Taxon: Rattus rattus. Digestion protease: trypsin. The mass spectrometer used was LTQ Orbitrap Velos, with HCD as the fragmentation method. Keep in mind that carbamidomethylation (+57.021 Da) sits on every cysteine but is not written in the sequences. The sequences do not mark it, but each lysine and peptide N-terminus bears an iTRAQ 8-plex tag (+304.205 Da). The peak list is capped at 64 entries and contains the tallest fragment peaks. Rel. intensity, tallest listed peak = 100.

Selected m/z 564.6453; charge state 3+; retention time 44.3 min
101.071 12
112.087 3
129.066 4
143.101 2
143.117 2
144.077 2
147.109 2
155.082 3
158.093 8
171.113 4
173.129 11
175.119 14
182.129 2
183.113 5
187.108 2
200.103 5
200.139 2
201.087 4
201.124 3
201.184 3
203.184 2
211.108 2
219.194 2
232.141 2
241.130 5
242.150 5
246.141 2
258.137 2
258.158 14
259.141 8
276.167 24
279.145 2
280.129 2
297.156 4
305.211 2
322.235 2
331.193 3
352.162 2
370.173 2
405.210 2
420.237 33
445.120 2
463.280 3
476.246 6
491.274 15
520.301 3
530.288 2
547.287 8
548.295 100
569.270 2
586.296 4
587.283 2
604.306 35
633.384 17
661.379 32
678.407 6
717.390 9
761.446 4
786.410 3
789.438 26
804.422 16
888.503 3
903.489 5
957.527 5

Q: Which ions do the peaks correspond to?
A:
* 101.071 = imm Q
* 112.087 = imm R-NH3
* 129.066 = internal AG
* 143.117 = internal GL-CO
* 158.093 = y1-NH3
* 171.113 = internal GL
* 173.129 = internal SL-CO
* 175.119 = y1
* 183.113 = internal SL-H2O
* 187.108 = internal VS
* 200.103 = internal GAA
* 201.087 = internal AE
* 201.124 = internal SL
* 242.150 = internal LQ
* 258.158 = y2-H2O
* 259.141 = y2-NH3
* 276.167 = y2
* 305.211 = tag ion
* 405.210 = y3
* 420.237 = b1
* 463.280 = a2
* 476.246 = y4
* 491.274 = b2
* 520.301 = a3
* 530.288 = b3-H2O
* 547.287 = y5
* 548.295 = b3
* 586.296 = y6-H2O
* 587.283 = y6-NH3
* 604.306 = y6
* 633.384 = a4
* 661.379 = b4
* 717.390 = y7
* 761.446 = a5
* 786.410 = y8-H2O
* 789.438 = b5
* 804.422 = y8
* 888.503 = b6
* 903.489 = y9
* 957.527 = b7-H2O

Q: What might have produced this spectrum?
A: DAGLQVSLGAAETR, 99%

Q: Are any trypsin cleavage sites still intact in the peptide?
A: No, none.

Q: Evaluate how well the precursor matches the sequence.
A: The computed m/z is 564.6458; the error is therefore -0.9 ppm.